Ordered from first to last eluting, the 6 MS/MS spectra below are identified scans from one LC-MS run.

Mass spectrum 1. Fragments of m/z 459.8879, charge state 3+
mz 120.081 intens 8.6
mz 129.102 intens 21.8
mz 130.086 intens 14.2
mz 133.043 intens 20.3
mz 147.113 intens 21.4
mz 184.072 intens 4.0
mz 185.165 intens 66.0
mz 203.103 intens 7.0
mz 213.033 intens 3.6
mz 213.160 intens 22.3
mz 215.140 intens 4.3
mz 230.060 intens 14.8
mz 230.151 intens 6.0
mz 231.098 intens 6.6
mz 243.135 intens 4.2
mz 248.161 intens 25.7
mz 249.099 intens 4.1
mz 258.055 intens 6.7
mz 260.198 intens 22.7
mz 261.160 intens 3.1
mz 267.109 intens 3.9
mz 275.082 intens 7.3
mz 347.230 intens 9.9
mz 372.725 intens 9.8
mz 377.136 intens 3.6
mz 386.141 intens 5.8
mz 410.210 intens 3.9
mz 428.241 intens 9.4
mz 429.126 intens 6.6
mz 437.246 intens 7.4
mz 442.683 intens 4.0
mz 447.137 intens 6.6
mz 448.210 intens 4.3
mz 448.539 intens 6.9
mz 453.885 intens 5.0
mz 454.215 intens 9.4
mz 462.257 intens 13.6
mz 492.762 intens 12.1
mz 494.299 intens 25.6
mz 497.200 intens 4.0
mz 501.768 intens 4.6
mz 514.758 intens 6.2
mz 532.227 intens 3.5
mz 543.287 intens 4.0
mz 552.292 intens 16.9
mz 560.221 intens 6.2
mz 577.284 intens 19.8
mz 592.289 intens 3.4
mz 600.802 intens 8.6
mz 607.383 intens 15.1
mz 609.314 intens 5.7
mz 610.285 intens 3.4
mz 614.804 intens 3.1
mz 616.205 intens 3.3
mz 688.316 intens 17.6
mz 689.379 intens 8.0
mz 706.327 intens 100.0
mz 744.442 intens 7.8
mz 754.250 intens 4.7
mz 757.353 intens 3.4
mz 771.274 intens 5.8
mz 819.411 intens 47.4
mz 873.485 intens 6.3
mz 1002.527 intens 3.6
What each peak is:
y1	147.113
y2	248.161
y3	347.230
y4	494.299
y5	607.383
y6	744.442
y6++	372.725
y7	873.485
y7++	437.246
y8	1002.527
y8++	501.768
y9++	552.292
y10++	609.314
b2	275.082
b6	771.274
b6++	386.141
b7++	442.683
y1-H2O	129.102
y1-NH3	130.086
y2-H2O	230.151
y7-H2O++	428.241
y8-H2O++	492.762
y9-H2O++	543.287
y10-NH3++	600.802
b2-NH3	258.055
b5-H2O	616.205
b6-NH3	754.250
b6-H2O++	377.136
a1	133.043
p-H2O+++	453.885
p-NH3+++	454.215
int TEEH	497.200
imm(F)	120.081
ID: C[+57.0215]NTEEHIFVTK (confidence 99%)
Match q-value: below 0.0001
Looks chimeric with: VLEDSDLK/2 at m/z 459.74, with b2 213.160, y2 260.198, y4 462.257, y5 577.284, y6 706.327, y7 819.411

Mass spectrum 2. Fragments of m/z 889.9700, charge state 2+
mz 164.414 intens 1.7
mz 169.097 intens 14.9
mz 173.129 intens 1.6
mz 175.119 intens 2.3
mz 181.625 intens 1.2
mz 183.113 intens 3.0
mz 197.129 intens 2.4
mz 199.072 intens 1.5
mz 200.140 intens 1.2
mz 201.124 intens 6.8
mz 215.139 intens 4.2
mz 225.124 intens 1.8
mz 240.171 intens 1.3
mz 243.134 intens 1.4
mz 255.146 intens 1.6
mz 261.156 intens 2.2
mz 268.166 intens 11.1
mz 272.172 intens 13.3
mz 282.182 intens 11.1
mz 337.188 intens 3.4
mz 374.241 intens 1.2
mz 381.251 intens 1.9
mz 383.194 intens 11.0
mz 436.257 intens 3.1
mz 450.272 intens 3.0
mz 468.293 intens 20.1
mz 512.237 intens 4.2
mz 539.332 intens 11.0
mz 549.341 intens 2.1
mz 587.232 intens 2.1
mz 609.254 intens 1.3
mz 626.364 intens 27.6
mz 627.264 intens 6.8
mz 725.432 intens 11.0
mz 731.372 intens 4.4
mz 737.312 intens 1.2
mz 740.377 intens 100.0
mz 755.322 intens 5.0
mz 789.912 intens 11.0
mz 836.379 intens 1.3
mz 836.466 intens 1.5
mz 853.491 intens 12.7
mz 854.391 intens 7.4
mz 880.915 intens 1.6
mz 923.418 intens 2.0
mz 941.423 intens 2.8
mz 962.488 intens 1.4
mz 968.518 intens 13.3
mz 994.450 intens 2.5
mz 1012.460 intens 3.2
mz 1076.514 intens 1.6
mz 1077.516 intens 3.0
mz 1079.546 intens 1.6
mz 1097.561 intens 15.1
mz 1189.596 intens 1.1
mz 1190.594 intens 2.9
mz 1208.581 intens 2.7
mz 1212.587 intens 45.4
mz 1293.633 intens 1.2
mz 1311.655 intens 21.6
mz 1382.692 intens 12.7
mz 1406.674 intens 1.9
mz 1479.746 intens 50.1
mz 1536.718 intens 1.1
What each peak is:
y1	175.119
y2	272.172
y4	468.293
y5	539.332
y6	626.364
y7	725.432
y8	853.491
y9	968.518
y10	1097.561
y11	1212.587
y13	1382.692
y14	1479.746
y14++	740.377
y15++	789.912
b2	201.124
b13	1311.655
y2-NH3	255.146
y8-NH3	836.466
y10-H2O	1079.546
y14-H2O++	731.372
b2-H2O	183.113
b3-H2O	282.182
b5-H2O	450.272
b6-H2O	549.341
b13-H2O	1293.633
a2	173.129
int PA	169.097
int VP	197.129
int VPA	268.166
int PAVD	383.194
int PAVDE	512.237
int PAVDED	627.264
ID: LSVPAVDEDQVSAPVPR (confidence 99%)
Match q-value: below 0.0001

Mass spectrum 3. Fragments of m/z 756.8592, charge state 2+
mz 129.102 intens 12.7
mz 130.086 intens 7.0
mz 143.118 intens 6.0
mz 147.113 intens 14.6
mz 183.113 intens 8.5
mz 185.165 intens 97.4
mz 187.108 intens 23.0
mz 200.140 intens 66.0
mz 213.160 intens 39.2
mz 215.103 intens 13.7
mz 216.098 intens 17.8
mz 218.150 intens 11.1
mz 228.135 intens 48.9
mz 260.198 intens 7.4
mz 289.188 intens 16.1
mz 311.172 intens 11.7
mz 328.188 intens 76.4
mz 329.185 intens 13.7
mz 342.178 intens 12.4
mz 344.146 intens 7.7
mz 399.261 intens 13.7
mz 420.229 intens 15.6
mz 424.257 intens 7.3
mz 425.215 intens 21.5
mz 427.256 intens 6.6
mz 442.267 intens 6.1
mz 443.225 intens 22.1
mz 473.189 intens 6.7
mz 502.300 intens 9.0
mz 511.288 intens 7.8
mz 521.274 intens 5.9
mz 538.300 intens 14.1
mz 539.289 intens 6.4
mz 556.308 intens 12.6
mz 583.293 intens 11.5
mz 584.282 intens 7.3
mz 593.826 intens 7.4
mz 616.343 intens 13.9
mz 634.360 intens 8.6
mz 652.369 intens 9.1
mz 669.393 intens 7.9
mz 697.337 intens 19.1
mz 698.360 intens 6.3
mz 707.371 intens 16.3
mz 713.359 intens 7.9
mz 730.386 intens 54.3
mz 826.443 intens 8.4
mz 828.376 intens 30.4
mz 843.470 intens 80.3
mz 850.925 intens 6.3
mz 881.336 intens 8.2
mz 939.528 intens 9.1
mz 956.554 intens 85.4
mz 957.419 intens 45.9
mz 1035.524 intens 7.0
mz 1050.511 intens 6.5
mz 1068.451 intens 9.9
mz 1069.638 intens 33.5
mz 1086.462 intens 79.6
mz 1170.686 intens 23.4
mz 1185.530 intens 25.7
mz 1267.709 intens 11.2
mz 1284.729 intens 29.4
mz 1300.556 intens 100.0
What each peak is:
y1	147.113
y2	218.150
y3	289.188
y4	420.229
y5	583.293
y6	697.337
y7	828.376
y8	957.419
y9	1086.462
y10	1185.530
y11	1300.556
b2	213.160
b3	328.188
b4	427.256
y1-H2O	129.102
y1-NH3	130.086
y2-H2O	200.140
y9-H2O	1068.451
a2	185.165
a4	399.261
int VD-CO	187.108
int VD	215.103
int DVE	344.146
int DVEE	473.189
ID: LVDVEEMNYMAAK (confidence 99%)
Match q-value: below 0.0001
Looks chimeric with: NLNTLLLNNNQIK/2 at m/z 756.43, with b2 228.135, y2 260.198, b3 342.178, b4 443.225, y4 502.300, b5 556.308, y5 616.343, b6 669.393, y6 730.386, y7 843.470, y8 956.554, y9 1069.638, y10 1170.686, y11 1284.729

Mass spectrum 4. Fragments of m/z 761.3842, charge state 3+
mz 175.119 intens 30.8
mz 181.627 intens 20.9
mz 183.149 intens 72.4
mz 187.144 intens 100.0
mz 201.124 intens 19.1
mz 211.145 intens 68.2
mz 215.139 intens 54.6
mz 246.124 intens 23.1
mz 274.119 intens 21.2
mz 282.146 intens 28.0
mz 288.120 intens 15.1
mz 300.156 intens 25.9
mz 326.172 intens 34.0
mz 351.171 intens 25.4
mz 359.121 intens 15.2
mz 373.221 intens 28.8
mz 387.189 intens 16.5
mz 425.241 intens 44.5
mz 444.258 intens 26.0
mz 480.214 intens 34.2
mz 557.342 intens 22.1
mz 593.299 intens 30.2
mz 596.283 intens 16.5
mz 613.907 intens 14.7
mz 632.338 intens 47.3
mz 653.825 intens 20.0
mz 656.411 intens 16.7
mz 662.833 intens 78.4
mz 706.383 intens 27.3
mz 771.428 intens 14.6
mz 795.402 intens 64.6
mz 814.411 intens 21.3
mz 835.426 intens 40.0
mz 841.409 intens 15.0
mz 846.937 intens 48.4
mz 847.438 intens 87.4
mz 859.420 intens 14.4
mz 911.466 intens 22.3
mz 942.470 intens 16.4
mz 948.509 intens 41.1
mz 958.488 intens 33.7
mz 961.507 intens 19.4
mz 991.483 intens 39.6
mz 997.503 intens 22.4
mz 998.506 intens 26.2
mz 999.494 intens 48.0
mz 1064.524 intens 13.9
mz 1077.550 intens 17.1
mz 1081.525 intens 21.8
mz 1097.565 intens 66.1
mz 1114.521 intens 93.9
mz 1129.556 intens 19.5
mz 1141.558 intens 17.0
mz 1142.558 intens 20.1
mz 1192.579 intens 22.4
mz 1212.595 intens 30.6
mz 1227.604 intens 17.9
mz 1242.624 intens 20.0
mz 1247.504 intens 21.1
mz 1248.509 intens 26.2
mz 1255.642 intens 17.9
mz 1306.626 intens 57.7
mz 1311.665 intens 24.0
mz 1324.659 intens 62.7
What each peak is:
y1	175.119
y5	632.338
y6	795.402
y7	942.470
y8	999.494
y9	1114.521
y10	1227.604
y11	1324.659
y11++	662.833
b3	288.120
b4	387.189
b9	859.420
b10	958.488
y11-H2O++	653.825
b9-H2O	841.409
int PID	326.172
int VPID	425.241
ID: ASEVLQSSGVPIDGFYTQEVR (confidence 99%)
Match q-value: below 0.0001

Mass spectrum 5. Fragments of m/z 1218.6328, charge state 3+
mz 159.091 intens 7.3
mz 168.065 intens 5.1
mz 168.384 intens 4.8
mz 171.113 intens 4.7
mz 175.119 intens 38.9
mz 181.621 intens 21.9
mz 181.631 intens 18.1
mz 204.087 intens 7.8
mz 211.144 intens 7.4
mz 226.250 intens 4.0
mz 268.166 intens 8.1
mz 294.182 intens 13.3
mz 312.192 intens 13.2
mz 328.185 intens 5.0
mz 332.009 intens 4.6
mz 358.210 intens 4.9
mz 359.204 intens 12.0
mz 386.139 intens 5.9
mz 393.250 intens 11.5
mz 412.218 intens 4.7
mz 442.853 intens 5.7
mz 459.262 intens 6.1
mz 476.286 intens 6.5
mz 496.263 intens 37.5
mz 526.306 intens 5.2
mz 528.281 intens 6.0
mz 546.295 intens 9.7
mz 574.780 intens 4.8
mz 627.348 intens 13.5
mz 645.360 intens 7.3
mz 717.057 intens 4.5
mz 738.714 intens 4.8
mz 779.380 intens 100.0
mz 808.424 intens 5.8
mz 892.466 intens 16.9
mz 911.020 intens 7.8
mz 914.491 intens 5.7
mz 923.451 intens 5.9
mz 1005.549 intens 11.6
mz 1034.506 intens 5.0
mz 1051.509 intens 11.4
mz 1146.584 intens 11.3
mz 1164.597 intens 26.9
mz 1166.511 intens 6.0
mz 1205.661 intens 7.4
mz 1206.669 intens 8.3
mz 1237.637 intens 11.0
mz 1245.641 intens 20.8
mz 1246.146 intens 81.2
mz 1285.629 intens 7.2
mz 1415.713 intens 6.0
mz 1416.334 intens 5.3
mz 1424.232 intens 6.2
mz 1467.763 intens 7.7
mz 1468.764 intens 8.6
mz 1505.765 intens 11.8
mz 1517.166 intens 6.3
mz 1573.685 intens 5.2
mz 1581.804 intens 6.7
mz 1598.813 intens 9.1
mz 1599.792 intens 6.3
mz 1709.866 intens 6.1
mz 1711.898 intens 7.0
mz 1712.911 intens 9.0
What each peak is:
y1	175.119
y3	359.204
y4	496.263
y7	779.380
y8	892.466
y9	1005.549
y11	1205.661
y13	1467.763
y14	1581.804
y15	1709.866
y22++	1245.641
b3	312.192
b4	459.262
b5	546.295
b6	645.360
b7	808.424
b8	923.451
b9	1051.509
b10	1164.597
b3-H2O	294.182
b5-H2O	528.281
b6-H2O	627.348
b10-H2O	1146.584
a2	171.113
int PL	211.144
int PLF	358.210
int PPVV	393.250
imm(W)	159.091
y11 13C	1206.669
y13 13C	1468.764
ID: TPLFSVYDQLPPVVTTWQNFDSLLIPADHPSR (confidence 99%)
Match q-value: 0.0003

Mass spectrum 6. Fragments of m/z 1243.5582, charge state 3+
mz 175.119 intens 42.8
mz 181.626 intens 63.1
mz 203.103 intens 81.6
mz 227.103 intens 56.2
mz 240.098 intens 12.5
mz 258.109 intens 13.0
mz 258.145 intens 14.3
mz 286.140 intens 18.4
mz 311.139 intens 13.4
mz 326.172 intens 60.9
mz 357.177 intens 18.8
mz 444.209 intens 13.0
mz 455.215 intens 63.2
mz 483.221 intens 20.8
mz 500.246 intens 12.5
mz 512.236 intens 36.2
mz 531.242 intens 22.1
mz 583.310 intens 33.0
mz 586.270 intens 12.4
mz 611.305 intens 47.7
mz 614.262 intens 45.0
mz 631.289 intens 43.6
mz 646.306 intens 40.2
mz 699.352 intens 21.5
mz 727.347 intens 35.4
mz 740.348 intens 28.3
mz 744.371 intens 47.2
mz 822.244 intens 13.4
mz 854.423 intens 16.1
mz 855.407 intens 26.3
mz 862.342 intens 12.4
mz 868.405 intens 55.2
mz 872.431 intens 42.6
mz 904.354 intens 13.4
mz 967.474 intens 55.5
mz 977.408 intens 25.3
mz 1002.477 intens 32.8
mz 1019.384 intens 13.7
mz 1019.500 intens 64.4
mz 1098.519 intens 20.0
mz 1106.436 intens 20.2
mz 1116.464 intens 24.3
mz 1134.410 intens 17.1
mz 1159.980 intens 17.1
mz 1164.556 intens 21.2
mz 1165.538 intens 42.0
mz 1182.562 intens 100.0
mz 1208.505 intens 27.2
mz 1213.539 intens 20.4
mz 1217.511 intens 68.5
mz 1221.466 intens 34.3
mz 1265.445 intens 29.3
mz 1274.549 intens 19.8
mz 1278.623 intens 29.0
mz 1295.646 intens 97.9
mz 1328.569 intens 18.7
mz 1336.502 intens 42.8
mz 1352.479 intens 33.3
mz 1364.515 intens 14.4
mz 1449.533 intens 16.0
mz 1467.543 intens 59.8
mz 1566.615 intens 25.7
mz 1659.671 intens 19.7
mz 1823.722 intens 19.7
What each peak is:
y2	203.103
y6	646.306
y9	977.408
y11	1221.466
y12	1336.502
y13	1467.543
y14	1566.615
y16	1823.722
y22++	1217.511
b3	258.145
b5	500.246
b6	631.289
b7	744.371
b8	872.431
b9	1019.500
b10	1182.562
b11	1295.646
y13-H2O	1449.533
y21-H2O++	1159.980
y22-H2O++	1208.505
b5-NH3	483.221
b6-NH3	614.262
b7-NH3	727.347
b8-H2O	854.423
b8-NH3	855.407
b9-NH3	1002.477
b10-H2O	1164.556
b10-NH3	1165.538
b11-NH3	1278.623
int PE	227.103
int EQ-H2O	240.098
int EQ	258.109
int VEG	286.140
int FY	311.139
int PEV	326.172
int VEQ	357.177
int KEAD	444.209
int PEVE	455.215
int PEVEG	512.236
int PEVEGV	611.305
ID: SGIQNMLQFYIPEVEGVEQVMDDESDEKEADSP (confidence 99%)
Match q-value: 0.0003

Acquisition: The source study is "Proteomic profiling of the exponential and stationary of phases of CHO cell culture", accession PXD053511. The sample under study is from Cricetulus griseus. Experimental condition: strain: CHO-K1GS (non-antibody producing); material: cell pellet; medium: CD FortiCHO with 4 mM L-glutamine; treatment: cycloheximide before harvest; dose: 100 µg/ml for 5 min; time: 96 h (exponential phase). Digestion enzyme: trypsin. Spectra were acquired by HCD fragmentation; the instrument was Orbitrap Eclipse.